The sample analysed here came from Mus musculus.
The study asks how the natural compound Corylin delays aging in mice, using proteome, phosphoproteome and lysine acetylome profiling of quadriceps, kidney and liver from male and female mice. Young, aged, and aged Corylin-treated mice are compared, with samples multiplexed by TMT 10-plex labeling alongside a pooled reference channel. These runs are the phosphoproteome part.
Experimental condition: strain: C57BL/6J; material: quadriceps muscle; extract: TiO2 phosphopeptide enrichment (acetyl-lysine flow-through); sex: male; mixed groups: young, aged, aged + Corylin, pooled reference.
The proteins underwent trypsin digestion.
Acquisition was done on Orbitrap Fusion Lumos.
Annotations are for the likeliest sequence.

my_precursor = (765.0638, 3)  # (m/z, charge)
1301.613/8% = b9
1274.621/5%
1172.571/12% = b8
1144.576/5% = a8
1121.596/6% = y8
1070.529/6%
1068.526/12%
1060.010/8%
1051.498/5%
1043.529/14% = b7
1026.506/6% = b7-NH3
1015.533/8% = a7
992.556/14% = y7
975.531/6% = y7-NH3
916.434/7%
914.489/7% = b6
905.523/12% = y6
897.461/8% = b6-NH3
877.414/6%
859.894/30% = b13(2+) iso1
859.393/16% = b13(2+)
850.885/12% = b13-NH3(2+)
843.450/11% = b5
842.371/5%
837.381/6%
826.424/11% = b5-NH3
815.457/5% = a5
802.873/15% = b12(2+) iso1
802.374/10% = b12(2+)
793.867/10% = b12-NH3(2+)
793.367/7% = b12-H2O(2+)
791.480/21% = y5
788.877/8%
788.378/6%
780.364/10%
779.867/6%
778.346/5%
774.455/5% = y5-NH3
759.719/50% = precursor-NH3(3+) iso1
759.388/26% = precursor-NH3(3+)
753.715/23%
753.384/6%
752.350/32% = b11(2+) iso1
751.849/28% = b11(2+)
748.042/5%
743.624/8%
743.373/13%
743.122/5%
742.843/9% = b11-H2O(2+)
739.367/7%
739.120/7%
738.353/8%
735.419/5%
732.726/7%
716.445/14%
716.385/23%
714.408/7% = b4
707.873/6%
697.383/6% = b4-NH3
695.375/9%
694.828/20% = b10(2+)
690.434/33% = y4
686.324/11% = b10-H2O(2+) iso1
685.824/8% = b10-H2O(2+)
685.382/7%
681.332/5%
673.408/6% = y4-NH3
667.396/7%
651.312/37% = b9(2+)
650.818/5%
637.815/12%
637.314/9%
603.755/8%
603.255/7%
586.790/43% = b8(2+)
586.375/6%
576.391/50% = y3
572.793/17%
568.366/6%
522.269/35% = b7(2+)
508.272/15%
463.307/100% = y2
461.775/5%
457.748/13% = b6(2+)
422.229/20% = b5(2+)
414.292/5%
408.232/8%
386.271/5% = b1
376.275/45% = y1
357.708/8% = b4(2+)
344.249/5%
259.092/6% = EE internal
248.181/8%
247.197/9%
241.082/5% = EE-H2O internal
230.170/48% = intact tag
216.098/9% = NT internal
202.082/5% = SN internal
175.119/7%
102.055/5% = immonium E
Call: (tmt)-RQAEEAEEQ(deam)SNTNLSK(tmt)
Match probability: 0.99
Close rivals: none in contention
Formula: C88[13C]8H159N25[15N]2O37
Calculated monoisotopic mass: 2292.1599 Da
Share of listed intensity explained: 70%
Cleavages seen: 13 of 15
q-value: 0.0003
Protein's organism: Mus musculus
Order not fixed by the main ion series: Q2-E4